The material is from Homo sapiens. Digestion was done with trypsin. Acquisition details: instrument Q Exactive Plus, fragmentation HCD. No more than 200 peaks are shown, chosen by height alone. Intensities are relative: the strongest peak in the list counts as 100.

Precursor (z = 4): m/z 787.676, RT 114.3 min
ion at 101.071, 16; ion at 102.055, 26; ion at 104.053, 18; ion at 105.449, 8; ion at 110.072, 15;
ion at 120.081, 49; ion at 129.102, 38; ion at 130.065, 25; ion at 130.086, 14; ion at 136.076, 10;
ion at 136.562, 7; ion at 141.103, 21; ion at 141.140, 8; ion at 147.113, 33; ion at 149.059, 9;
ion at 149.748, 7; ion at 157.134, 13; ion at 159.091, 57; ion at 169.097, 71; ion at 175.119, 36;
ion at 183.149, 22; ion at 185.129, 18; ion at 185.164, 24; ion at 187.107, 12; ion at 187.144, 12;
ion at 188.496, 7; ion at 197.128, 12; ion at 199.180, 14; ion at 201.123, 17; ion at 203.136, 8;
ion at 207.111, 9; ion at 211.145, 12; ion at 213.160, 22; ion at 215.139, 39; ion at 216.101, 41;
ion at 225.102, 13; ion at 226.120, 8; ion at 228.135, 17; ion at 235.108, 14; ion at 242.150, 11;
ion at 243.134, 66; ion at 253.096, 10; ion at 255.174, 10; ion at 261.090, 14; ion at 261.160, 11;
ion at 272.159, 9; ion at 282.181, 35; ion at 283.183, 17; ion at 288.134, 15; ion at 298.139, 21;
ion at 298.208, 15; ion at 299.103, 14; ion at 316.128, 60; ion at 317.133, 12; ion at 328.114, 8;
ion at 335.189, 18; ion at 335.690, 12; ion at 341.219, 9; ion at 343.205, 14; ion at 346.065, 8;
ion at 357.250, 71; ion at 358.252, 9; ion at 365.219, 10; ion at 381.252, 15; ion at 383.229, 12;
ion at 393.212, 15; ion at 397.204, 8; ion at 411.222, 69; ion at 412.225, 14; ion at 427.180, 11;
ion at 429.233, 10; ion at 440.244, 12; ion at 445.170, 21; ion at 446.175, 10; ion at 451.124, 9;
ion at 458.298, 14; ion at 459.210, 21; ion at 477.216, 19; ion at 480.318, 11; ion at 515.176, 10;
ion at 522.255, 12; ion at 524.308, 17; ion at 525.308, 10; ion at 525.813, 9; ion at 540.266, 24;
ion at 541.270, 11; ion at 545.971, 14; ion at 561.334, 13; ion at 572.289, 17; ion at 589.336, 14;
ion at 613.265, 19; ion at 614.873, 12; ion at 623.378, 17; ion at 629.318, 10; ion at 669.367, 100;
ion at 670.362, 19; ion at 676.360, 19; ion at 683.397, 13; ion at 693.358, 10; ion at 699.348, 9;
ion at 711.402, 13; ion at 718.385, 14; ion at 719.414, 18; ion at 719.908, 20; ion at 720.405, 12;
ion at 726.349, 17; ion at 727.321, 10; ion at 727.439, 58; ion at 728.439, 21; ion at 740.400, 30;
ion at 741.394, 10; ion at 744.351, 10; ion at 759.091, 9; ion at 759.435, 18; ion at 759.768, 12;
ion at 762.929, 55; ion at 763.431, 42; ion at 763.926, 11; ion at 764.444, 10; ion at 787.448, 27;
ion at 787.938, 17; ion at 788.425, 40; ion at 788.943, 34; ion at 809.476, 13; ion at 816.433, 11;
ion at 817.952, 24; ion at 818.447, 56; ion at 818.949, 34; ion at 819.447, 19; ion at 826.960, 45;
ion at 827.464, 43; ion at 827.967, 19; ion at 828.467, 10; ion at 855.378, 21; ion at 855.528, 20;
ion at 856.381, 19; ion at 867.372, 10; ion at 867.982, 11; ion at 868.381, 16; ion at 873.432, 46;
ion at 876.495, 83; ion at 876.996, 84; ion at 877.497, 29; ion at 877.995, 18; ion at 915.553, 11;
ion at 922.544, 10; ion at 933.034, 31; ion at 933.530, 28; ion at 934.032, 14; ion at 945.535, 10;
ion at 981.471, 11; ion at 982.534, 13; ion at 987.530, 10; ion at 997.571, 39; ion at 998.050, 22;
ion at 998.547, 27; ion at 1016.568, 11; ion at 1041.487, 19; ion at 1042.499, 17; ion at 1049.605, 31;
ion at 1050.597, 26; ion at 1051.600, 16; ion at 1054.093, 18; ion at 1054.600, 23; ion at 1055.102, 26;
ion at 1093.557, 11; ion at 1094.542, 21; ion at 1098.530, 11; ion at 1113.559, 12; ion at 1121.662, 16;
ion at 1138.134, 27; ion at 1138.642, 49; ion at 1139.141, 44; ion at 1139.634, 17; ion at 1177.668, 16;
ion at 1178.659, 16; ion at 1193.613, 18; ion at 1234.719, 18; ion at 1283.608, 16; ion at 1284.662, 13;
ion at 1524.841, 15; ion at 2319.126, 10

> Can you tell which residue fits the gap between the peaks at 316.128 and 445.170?
The gap comes to 129.042. The residue that fits is glutamate (E), residue mass 129.043.

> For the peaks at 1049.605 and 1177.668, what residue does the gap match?
The gap comes to 128.063. The residue that fits is glutamine (Q), residue mass 128.059.

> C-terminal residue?
Lysine (K)

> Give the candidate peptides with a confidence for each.
1) WEESVLEPALEIVQSFIQGHKPTATPIK (high, 99%)

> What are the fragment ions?
immonium Q = 101.07; immonium E = 102.06; immonium H = 110.07; immonium F = 120.08; y1-H2O = 129.10; y1-NH3 = 130.09; y1 = 147.11; immonium W = 159.09; int(PAL) = 282.18; a2 = 288.13; int(EPA) = 298.14; b2 = 316.13; b2+i = 317.13; int(IVQ) = 341.22; y3 = 357.25; y3+i = 358.25; int(ATPI) = 383.23; int(LEPA) = 411.22; int(LEPA)+i = 412.23; int(ESVL) = 429.23; b3 = 445.17; b3+i = 446.18; y4 = 458.30; int(PALEI) = 524.31; int(PALEI)+i = 525.31; y11^2 = 589.34; b5-H2O = 613.27; int(PALEIV) = 623.38; y13^2 = 719.41; b6-H2O = 726.35; y7 = 727.44; y7+i = 728.44; b6 = 744.35; y21^3 = 759.09; y14^2 = 762.93; y14^2+i = 763.43; y14^2+2i = 763.93; y15-H2O^2 = 817.95; y15-NH3^2 = 818.45; y15-NH3^2+i = 818.95; y15-NH3^2+2i = 819.45; y15^2 = 826.96; y15^2+i = 827.46; y15^2+2i = 827.97; y15^2+3i = 828.47; b7-H2O = 855.38; y8 = 855.53; b7-H2O+i = 856.38; y16-NH3^2 = 867.98; y16^2 = 876.50; y16^2+i = 877.00; y16^2+2i = 877.50; y16^2+3i = 878.00; y17^2 = 933.03; y17^2+i = 933.53; y17^2+2i = 934.03; y18^2 = 997.57; b9 = 1041.49; b9+i = 1042.50; y10 = 1049.61; y19^2 = 1054.09; y19^2+i = 1054.60; y19^2+2i = 1055.10; y21^2 = 1138.13; y21^2+i = 1138.64; y21^2+2i = 1139.14; y21^2+3i = 1139.63; y11 = 1177.67; b11 = 1283.61; y14 = 1524.84

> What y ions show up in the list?
y1, y3, y4, y7, y8, y10, y11, y13, y14, y15, y16, y17, y18, y19 and y21.

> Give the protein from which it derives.
tRNA dimethylallyltransferase (TRIT1, Q9H3H1), residues 355 to 382.

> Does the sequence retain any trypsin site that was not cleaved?
Zero missed sites.

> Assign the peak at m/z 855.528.
The m/z 855.528 peak is y8, meaning the last 8 residues (KPTATPIK), charge 1+.